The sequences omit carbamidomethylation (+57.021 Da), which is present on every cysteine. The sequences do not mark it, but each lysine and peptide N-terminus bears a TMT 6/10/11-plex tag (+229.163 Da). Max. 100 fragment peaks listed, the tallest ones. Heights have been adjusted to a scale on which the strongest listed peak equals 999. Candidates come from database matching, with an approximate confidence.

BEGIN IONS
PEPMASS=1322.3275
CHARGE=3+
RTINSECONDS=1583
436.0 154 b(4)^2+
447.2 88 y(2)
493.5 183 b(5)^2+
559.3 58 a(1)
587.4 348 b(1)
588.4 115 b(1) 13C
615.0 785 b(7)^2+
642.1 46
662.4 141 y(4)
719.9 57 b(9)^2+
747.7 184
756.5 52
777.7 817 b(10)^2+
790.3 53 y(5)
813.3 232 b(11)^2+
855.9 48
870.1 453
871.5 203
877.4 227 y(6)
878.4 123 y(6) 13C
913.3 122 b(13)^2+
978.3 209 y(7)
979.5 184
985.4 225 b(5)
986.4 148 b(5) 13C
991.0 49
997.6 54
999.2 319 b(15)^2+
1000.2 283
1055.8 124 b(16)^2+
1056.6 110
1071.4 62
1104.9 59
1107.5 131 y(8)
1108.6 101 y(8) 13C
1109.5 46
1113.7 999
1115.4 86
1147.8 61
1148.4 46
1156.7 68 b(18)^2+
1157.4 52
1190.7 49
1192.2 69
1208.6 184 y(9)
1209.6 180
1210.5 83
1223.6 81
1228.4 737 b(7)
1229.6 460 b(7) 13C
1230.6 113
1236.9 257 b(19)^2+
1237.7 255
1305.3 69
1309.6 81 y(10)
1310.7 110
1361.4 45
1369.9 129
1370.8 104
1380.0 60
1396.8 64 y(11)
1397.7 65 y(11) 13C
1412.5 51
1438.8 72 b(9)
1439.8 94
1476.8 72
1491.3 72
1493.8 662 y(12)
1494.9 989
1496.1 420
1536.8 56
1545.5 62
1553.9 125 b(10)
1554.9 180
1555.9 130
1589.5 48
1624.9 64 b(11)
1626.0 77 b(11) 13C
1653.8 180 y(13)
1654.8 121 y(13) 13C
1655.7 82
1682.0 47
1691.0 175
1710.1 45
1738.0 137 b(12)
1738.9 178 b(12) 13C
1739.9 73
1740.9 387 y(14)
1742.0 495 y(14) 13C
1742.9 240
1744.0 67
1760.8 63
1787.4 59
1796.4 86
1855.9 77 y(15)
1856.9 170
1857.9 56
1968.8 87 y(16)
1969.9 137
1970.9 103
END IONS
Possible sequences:
- KPADDQDPIDALSGDLDSCPSTTETSQNTAK (very high, 99%)
Modified residues: only the fixed ones
Theoretical neutral mass: 3963.9464 Da
Mass error: +3.6 ppm
Matched intensity: 54%
Cleavages seen: 23 of 30
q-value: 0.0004
From protein: Calpastatin (CAST, P20810)
Residues: 643-673
Species: Homo sapiens
Precursor neutral mass: 3963.961 Da
Order not fixed by the main ion series: P2-D4, Q6-D7, P8-I9, G14-D15, N28-T29, A30-K31

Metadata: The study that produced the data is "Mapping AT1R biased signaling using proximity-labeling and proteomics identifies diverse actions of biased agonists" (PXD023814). The sample was sourced from Homo sapiens. The enzyme used for digestion was trypsin. Ion dissociation was performed by CID. Expect fragment mass errors of up to 0.5 m/z.